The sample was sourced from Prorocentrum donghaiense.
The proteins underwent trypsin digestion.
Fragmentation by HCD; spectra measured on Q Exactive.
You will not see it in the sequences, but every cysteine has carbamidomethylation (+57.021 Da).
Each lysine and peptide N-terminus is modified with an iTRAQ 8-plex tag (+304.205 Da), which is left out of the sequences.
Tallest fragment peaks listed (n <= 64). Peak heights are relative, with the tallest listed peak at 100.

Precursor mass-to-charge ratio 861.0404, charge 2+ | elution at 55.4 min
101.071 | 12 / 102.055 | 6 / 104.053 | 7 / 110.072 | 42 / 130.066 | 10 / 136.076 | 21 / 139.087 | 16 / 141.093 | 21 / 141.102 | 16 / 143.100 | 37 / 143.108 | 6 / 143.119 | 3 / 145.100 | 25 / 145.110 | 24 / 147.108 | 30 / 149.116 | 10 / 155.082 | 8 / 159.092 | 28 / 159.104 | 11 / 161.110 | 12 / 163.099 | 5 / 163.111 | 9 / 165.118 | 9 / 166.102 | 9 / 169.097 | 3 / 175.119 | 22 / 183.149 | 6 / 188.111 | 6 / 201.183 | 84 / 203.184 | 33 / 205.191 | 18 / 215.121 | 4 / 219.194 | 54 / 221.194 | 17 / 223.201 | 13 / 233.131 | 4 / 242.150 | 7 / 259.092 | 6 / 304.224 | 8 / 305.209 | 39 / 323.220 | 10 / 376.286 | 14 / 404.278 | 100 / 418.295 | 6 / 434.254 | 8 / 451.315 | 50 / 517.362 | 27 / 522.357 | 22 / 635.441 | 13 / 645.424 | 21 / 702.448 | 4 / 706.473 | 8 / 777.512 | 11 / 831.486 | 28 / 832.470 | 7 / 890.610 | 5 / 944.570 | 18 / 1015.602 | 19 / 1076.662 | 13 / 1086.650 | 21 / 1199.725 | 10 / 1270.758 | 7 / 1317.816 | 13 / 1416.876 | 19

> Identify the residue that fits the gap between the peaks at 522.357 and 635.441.
The match is leucine or isoleucine (L/I): gap 113.084, residue mass 113.084.

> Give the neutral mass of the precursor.
From (m/z − 1.00728) × 2 we get 1720.066 Da.

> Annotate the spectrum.
451.315: y1 +K | 522.357: y2 +A | 635.441: y3 +L | 706.473: y4 +A | 777.512: y5 +A | 890.610: y6 +L | 1076.662: y8 +GE | 1317.816: y10 +LQ | 404.278: b1 +V | 517.362: b2 +L | 645.424: b3 +Q | 702.448: b4 +G | 831.486: b5 +E | 944.570: b6 +L | 1015.602: b7 +A | 1086.650: b8 +A | 1199.725: b9 +L | 1270.758: b10 +A | 376.286: a1 | 101.071: immonium Q | 102.055: immonium E

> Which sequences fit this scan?
VLQGELAALAK
Probability: 0.99